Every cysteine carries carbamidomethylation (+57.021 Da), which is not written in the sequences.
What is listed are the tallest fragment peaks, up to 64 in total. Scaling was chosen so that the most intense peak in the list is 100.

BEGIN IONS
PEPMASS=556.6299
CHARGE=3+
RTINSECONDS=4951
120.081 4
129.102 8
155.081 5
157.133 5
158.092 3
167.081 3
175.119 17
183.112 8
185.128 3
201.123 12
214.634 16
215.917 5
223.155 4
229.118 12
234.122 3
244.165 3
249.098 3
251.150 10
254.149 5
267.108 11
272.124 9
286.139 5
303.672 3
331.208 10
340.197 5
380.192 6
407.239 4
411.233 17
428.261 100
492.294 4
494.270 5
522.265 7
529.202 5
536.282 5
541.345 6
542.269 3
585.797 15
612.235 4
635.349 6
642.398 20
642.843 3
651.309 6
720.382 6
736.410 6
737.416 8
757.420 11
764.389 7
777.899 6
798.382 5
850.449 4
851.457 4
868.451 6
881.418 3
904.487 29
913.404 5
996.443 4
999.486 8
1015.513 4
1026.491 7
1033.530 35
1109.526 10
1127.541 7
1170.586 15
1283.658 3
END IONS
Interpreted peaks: 175.119 [y1]; 331.208 [y3]; 428.261 [y4]; 214.634 [y4^2]; 541.345 [y5]; 642.398 [y6]; 757.420 [y7]; 904.487 [y8]; 1033.530 [y9]; 1170.586 [y10]; 585.797 [y10^2]; 720.382 [y13^2]; 777.899 [y14^2]; 229.118 [b2]; 286.139 [b3]; 635.349 [b6]; 764.389 [b7]; 1026.491 [b9]; 1127.541 [b10]; 158.092 [y1-NH3]; 411.233 [y4-NH3]; 1015.513 [y9-H2O]; 1109.526 [b10-H2O]; 201.123 [a2]; 155.081 [int. PG]; 223.155 [int. LH-CO]; 249.098 [int. HE-H2O]; 251.150 [int. LH]; 254.149 [int. PGV]; 267.108 [int. HE]; 272.124 [int. DGV]; 380.192 [int. LHE]; 407.239 [int. GVLH]; 529.202 [int. HEFD]; 120.081 [imm F]
Rank 1: IDGVLHEFDTIPGVR 99%
PTMs: none
Calculated monoisotopic mass: 1666.8679 Da
Precursor error: +0.0 ppm
Explained intensity: 76%
Backbone bonds with an ion: 12 of 14
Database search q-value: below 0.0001
Protein: DNA-directed RNA polymerase subunit alpha (rpoA, Q8DS36)
Species: Streptococcus mutans
Observed mass: 1666.868 Da
Order not shown by the fragments: V4-L5, G13-V14

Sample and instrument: The sample was sourced from Streptococcus mutans serotype C. Sample details: material: cytoplasmic membrane; medium: Terleckyj defined medium; genotype: wild type. Proteolysis: trypsin. MS used: Q Exactive HF.